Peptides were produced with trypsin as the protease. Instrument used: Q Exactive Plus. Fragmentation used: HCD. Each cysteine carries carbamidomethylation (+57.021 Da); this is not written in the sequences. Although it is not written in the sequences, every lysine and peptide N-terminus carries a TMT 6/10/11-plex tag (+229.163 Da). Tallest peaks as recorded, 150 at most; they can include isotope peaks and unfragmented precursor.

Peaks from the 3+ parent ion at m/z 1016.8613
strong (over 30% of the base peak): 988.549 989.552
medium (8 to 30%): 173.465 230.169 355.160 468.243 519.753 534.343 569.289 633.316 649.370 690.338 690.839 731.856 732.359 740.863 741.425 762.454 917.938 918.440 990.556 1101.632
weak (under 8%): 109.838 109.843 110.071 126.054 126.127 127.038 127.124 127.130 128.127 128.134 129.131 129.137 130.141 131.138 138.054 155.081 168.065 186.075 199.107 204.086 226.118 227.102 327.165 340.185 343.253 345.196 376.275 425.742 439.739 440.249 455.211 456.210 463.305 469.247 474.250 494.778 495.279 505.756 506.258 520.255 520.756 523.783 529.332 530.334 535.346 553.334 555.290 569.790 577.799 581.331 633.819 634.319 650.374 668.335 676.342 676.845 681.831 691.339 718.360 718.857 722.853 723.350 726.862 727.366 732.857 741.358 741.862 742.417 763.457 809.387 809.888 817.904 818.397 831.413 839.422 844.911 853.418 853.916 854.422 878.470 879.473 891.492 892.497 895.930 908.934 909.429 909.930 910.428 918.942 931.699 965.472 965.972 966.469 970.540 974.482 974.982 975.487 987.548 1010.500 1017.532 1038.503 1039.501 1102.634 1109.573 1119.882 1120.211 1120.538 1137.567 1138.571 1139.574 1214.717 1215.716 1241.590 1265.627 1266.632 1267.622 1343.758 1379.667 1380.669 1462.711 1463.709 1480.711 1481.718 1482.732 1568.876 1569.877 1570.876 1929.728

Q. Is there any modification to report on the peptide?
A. No, none to report.

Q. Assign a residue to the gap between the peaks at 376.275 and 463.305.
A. Observed 87.030, residue mass 87.032, matched to serine (S).

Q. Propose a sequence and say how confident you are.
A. LWPDHCVQNTPGAELIPELDASK, probability 99%

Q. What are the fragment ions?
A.
  110.071 imm H
  126.127 reporter ion
  127.124 reporter ion
  127.130 reporter ion
  128.127 reporter ion
  128.134 reporter ion
  129.131 reporter ion
  129.137 reporter ion
  130.141 reporter ion
  131.138 reporter ion
  155.081 internal PG
  199.107 internal TP
  226.118 internal PGA
  227.102 internal PE
  230.169 whole tag
  327.165 internal TPGA
  340.185 internal IPE
  343.253 b1
  355.160 internal PGAE
  376.275 y1
  439.739 b5^2
  455.211 internal PELD
  463.305 y2
  468.243 internal PGAEL
  469.247 internal PGAEL isotope
  494.778 y7^2
  495.279 y7^2 isotope
  519.753 b6^2
  520.255 b6^2 isotope
  520.756 b6^2 2nd isotope
  529.332 b2
  530.334 b2 isotope
  534.343 y3
  535.346 y3 isotope
  569.289 b7^2
  569.790 b7^2 isotope
  581.331 internal PGAELI
  633.316 b8^2
  633.819 b8^2 isotope
  634.319 b8^2 2nd isotope
  649.370 y4
  650.374 y4 isotope
  681.831 b9-NH3^2
  690.338 b9^2
  690.839 b9^2 isotope
  691.339 b9^2 2nd isotope
  731.856 b10-H2O^2
  732.359 b10-H2O^2 isotope
  732.857 b10-H2O^2 2nd isotope
  740.863 b10^2
  741.358 b10^2 isotope
  741.862 b10^2 2nd isotope
  762.454 y5
  763.457 y5 isotope
  809.387 b12-NH3^2
  809.888 b12-NH3^2 isotope
  817.904 b12^2
  844.911 b13-NH3^2
  853.418 b13^2
  853.916 b13^2 isotope
  854.422 b13^2 2nd isotope
  878.470 b5
  879.473 b5 isotope
  891.492 y6
  892.497 y6 isotope
  908.934 b14-H2O^2
  909.429 b14-NH3^2
  909.930 b14-NH3^2 isotope
  910.428 b14-NH3^2 2nd isotope
  917.938 b14^2
  918.440 b14^2 isotope
  918.942 b14^2 2nd isotope
  965.472 b15-H2O^2
  965.972 b15-NH3^2
  966.469 b15-NH3^2 isotope
  970.540 y7-H2O
  974.482 b15^2
  974.982 b15^2 isotope
  975.487 b15^2 2nd isotope
  988.549 y7
  989.552 y7 isotope
  990.556 y7 2nd isotope
  1010.500 a6
  1038.503 b6
  1039.501 b6 isotope
  1101.632 y8
  1102.634 y8 isotope
  1109.573 a7
  1137.567 b7
  1138.571 b7 isotope
  1139.574 b7 2nd isotope
  1214.717 y9
  1215.716 y9 isotope
  1265.627 b8
  1266.632 b8 isotope
  1343.758 y10
  1379.667 b9
  1380.669 b9 isotope
  1462.711 b10-H2O
  1463.709 b10-H2O isotope
  1480.711 b10
  1481.718 b10 isotope
  1482.732 b10 2nd isotope
  1568.876 y13
  1569.877 y13 isotope
  1570.876 y13 2nd isotope